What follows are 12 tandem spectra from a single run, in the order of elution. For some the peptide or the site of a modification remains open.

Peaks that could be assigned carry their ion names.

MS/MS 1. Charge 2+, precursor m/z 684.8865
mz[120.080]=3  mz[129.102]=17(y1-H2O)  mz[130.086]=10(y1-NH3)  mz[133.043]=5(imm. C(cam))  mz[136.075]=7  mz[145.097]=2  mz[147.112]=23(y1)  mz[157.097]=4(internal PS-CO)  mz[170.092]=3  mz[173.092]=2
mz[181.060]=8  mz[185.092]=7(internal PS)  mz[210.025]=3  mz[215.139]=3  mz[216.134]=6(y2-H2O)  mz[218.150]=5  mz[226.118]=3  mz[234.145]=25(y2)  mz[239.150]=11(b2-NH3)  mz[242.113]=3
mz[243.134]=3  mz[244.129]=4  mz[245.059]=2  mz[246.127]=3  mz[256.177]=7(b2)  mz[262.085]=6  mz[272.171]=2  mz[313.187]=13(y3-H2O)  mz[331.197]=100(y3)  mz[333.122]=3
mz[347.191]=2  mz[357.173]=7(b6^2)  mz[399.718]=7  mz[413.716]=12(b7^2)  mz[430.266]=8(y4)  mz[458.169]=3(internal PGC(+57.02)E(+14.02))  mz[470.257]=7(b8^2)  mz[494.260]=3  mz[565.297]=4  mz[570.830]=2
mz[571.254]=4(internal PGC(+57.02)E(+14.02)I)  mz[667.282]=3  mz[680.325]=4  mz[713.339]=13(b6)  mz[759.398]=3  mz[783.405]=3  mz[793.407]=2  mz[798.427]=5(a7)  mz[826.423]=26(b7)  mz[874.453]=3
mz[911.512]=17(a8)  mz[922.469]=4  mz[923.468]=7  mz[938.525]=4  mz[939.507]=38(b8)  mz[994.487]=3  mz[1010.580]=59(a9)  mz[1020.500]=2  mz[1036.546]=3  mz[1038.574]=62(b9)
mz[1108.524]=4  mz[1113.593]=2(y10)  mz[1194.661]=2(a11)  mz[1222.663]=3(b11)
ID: VRPGC(+57.02)E(+14.02)IIVPSK
Reliability: good
Other contenders: nothing close
Modifications: carbamidomethylation on C5 and methylation on E6

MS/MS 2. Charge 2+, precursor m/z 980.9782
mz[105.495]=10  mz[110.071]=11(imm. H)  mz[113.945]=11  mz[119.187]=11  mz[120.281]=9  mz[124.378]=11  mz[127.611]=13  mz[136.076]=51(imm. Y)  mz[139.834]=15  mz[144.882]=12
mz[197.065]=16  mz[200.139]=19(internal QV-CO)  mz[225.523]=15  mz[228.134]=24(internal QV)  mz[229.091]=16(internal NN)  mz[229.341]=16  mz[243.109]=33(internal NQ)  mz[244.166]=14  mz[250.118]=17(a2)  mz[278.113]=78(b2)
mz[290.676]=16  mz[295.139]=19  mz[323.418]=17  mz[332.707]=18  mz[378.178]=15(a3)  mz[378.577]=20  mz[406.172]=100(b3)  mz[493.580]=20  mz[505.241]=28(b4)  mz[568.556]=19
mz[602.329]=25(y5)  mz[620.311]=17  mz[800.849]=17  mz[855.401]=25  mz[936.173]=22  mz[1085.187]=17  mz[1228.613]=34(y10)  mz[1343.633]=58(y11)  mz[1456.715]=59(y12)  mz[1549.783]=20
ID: YNQVIDAW(+31.99)THVNNNLK
Reliability: speculative
Other contenders: nothing close

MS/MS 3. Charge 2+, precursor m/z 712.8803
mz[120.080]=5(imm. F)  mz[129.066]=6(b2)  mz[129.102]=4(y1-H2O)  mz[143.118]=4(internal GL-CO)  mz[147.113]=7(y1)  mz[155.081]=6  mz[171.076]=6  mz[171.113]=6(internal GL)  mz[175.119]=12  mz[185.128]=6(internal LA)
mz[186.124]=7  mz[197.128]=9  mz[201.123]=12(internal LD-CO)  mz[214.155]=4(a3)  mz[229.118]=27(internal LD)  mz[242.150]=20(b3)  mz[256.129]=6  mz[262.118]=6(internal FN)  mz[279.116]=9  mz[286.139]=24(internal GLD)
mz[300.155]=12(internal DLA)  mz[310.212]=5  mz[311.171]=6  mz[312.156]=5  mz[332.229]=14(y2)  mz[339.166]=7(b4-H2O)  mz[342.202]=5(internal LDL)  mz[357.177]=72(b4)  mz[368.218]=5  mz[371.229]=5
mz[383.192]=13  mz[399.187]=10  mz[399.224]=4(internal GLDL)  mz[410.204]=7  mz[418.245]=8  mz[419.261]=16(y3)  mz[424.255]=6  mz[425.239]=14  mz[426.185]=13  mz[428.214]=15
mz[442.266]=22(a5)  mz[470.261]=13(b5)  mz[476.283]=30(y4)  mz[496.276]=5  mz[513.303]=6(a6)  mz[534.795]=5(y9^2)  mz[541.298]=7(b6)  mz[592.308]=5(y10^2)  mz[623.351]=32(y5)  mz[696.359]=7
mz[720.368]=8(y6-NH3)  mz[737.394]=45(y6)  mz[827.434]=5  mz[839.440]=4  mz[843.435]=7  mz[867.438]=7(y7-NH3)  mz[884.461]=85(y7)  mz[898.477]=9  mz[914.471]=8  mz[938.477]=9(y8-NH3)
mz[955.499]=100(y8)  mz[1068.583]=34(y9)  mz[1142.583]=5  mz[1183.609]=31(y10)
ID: AGLDLAFNFGSK(+57.02)K
Reliability: good
Other contenders: nothing close
Modifications: carbamidomethylation on K12

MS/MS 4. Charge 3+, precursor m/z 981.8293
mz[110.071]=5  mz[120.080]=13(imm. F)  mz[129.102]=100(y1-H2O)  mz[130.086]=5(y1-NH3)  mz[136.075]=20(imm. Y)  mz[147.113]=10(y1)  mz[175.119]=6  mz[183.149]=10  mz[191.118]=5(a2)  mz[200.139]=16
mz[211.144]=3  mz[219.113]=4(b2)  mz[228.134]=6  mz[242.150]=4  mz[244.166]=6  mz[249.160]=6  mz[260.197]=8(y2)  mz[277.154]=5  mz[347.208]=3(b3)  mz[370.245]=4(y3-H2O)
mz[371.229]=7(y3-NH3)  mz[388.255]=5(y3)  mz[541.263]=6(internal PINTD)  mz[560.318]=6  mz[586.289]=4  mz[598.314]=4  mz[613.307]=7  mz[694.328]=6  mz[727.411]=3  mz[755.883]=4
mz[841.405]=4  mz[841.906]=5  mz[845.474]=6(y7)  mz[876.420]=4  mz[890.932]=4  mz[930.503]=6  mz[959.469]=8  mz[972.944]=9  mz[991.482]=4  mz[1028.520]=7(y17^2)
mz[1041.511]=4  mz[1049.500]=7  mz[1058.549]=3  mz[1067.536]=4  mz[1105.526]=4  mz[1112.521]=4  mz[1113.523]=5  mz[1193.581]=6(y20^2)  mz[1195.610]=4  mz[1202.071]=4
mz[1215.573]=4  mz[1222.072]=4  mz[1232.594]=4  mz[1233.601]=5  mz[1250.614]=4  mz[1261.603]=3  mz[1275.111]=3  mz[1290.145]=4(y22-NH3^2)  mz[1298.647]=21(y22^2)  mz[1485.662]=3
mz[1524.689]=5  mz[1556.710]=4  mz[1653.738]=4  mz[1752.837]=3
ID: FAKPINTDYREGVSYEQVTENLQIK at M+1
Reliability: tentative
Other contenders: FAKPIN(+0.98)TDYREGVSYEQVTENLQIK, speculative

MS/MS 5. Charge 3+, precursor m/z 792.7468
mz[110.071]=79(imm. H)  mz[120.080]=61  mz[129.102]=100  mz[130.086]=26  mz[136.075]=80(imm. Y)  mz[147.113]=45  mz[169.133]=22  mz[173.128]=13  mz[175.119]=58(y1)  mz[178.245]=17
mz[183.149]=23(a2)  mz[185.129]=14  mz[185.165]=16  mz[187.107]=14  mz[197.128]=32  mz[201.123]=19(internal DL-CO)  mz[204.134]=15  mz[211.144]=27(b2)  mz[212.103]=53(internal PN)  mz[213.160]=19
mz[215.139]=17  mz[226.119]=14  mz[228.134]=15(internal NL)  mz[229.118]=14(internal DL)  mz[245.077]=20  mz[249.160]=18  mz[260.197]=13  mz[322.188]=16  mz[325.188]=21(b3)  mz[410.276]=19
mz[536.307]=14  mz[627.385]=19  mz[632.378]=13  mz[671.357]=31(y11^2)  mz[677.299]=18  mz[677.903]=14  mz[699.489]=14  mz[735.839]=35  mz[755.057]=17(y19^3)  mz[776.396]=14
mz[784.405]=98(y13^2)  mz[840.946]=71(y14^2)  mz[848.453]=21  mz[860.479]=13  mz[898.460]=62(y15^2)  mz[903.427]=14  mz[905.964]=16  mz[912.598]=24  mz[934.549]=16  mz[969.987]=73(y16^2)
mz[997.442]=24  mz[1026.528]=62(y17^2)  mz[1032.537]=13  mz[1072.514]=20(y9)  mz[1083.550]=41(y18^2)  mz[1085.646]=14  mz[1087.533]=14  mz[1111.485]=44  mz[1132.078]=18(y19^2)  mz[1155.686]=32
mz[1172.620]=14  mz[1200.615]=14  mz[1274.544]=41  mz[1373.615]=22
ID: LPNLE(+14.02)DLPEIRPHYATEAQR
Reliability: good
Other contenders: nothing close
Modifications: methylation on E5

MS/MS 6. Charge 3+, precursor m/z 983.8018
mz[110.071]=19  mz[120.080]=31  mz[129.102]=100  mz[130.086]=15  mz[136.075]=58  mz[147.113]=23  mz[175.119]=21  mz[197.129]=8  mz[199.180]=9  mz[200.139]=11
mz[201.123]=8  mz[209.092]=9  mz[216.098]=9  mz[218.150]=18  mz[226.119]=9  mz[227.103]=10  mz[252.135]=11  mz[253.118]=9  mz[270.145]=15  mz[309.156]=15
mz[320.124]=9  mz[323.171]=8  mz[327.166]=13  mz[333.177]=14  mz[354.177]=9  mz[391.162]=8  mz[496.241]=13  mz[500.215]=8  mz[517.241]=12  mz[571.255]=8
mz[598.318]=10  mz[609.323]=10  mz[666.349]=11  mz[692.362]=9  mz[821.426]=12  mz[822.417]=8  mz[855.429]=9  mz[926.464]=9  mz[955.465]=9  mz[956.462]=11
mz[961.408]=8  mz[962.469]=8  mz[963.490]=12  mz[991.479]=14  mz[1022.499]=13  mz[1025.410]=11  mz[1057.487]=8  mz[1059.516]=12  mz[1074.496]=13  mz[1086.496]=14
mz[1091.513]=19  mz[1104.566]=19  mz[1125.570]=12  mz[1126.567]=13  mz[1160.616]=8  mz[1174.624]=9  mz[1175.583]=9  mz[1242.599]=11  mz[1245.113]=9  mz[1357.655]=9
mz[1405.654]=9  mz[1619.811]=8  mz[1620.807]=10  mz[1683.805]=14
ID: no reliable match

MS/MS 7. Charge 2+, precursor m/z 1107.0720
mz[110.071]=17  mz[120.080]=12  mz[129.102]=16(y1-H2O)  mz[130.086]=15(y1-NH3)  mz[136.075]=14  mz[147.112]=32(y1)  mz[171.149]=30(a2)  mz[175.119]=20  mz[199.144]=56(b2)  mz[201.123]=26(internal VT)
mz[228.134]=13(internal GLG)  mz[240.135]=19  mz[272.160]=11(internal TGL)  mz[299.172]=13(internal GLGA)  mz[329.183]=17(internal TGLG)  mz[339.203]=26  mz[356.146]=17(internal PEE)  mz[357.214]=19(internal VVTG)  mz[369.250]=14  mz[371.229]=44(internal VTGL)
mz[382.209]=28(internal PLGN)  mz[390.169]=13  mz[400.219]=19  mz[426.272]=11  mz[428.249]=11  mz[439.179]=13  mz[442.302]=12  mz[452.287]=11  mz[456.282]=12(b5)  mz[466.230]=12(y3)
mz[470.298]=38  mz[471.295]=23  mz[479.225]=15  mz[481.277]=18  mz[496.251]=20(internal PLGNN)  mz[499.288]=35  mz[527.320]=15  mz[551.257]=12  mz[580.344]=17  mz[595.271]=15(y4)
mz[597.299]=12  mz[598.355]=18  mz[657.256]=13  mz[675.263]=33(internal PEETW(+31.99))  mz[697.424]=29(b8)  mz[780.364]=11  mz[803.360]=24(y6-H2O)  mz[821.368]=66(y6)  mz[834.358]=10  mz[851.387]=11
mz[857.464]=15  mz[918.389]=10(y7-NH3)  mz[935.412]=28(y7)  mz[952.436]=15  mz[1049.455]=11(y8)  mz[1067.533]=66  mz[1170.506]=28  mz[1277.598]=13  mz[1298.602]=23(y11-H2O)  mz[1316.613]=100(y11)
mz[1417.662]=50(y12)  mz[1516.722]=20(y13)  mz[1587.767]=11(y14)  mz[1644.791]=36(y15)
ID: VVVTGLGAVTPLGNNPEETW(+31.99)K
Reliability: good
Other contenders: nothing close
Modifications: dioxidation on W20

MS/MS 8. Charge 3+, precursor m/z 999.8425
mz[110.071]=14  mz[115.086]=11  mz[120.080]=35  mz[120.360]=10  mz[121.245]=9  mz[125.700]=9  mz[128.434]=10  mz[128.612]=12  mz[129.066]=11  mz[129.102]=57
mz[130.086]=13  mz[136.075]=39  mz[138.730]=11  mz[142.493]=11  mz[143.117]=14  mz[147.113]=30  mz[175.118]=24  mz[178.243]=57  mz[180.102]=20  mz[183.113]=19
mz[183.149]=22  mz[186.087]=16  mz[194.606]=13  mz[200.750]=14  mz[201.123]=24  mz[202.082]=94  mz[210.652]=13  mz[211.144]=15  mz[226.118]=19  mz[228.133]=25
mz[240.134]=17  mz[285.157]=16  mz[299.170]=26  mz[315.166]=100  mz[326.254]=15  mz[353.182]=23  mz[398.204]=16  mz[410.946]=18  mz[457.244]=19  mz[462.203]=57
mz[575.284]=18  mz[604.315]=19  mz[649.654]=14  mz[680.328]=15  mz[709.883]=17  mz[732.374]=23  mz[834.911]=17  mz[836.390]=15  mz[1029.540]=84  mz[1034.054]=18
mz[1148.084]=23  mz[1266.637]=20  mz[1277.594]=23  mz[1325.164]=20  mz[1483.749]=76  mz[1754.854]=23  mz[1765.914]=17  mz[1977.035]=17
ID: not identified

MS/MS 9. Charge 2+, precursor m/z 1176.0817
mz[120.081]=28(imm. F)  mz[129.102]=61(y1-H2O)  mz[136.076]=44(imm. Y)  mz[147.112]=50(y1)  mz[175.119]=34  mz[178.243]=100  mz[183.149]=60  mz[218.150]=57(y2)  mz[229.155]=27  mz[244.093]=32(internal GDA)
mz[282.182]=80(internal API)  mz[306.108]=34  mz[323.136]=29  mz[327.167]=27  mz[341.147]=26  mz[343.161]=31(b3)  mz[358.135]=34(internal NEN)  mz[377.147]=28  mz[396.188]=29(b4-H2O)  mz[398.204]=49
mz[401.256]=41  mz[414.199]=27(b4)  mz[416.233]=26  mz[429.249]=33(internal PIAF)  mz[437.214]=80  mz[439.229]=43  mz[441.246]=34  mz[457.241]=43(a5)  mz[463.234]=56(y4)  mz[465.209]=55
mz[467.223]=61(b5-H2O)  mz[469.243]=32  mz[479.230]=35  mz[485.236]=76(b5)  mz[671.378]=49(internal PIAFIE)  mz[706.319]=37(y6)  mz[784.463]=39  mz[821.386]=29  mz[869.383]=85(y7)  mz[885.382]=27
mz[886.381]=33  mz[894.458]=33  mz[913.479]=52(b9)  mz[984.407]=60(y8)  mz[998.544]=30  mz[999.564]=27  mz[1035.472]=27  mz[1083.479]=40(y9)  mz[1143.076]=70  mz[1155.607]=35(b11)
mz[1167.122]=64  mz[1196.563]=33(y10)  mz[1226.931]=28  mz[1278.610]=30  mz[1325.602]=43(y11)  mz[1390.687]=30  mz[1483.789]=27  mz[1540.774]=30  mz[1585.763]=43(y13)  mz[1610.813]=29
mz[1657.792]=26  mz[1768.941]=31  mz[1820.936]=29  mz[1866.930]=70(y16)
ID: (+42.01)-KGDAAPIAFIELVDYNENMAK
Reliability: tentative
Other contenders: K(+42.01)GDAAPIAFIELVDYNENMAK, speculative

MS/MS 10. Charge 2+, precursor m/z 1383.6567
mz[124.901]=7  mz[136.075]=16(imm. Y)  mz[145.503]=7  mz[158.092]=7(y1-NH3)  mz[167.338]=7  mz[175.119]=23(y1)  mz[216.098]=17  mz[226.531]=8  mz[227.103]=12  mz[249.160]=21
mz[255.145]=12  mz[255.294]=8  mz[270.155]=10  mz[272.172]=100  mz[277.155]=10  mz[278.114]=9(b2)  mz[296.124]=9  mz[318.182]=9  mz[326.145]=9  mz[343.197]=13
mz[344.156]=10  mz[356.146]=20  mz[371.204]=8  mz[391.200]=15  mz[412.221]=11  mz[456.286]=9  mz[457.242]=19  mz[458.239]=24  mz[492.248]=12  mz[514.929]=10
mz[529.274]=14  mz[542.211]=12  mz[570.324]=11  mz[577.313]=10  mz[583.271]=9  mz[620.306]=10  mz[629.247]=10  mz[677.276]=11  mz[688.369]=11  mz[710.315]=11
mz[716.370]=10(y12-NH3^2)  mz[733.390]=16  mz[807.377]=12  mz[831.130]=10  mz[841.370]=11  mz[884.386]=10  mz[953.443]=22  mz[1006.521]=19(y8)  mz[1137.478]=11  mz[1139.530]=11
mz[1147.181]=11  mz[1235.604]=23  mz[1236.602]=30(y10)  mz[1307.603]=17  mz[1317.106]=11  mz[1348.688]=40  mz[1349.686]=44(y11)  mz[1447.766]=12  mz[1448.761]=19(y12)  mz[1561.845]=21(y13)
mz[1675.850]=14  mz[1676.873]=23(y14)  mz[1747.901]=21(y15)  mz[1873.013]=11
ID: YNSPEEADLADLVLTENVEN(+0.98)FNLR
Reliability: tentative
Other contenders: YNSPEEADLADLVLTEN(+0.98)VENFNLR, speculative; YNSPEEADLADLVLTENVENFN(+0.98)LR, speculative

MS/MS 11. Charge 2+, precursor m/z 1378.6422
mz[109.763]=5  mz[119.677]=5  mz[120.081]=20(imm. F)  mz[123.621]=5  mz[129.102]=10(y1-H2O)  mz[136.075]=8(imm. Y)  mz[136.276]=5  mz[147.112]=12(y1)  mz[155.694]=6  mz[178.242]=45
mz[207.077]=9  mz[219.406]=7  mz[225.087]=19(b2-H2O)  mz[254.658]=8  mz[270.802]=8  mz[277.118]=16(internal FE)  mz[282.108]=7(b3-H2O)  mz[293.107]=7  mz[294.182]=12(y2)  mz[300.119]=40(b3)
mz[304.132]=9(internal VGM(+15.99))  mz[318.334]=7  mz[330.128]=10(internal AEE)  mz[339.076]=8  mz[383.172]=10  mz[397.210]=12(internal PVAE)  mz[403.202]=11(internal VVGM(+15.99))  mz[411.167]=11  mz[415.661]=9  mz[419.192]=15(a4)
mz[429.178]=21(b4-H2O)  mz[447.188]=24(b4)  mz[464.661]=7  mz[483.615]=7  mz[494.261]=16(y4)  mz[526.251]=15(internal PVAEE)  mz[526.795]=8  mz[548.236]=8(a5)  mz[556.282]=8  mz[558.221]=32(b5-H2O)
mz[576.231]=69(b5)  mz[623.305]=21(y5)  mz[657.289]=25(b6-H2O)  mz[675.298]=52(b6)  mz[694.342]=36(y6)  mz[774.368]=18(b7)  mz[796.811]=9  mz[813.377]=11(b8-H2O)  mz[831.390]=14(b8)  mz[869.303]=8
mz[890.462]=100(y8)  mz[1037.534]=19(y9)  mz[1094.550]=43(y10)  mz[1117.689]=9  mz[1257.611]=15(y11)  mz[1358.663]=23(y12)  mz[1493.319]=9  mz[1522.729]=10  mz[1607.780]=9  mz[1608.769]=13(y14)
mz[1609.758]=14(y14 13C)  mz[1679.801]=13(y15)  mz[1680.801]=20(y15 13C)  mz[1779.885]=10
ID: (+42.01)-EAGFEVVGM(+15.99)VASYTYGFPVAEEAFK
Reliability: good
Other contenders: nothing close
Modifications: acetylation on the N-terminus and oxidation on M9

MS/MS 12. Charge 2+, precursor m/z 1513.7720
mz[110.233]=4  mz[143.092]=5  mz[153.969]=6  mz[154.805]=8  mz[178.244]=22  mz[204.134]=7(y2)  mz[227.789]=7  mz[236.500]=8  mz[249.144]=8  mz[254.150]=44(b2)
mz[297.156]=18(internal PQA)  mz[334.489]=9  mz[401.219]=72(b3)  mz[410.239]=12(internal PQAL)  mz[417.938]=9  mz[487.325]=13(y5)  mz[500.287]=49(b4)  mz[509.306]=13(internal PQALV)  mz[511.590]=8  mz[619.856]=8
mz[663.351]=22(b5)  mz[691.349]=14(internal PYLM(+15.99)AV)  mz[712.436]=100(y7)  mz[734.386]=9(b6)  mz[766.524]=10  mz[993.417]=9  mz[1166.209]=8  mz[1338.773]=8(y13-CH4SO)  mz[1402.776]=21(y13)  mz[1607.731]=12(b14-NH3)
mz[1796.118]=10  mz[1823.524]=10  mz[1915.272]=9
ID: (+26.02)-LNFVYADETFNGNIPYLM(+15.99)AVPQALVGK
Reliability: tentative
Other contenders: nothing close

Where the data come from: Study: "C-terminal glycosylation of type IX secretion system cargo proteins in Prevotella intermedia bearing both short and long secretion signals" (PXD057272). Sample from Prevotella intermedia ATCC 25611 = DSM 20706. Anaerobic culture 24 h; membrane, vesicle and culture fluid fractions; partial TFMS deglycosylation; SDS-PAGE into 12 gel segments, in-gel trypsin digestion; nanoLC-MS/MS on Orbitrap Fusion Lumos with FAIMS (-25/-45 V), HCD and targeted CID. Conditions of this sample: strain: ATCC 25611; medium: brain-heart infusion and tryptic soy broth with hemin, vitamin K and cysteine; time: 24 h growth. Proteolysis: trypsin. Source instrument: Orbitrap Fusion Lumos.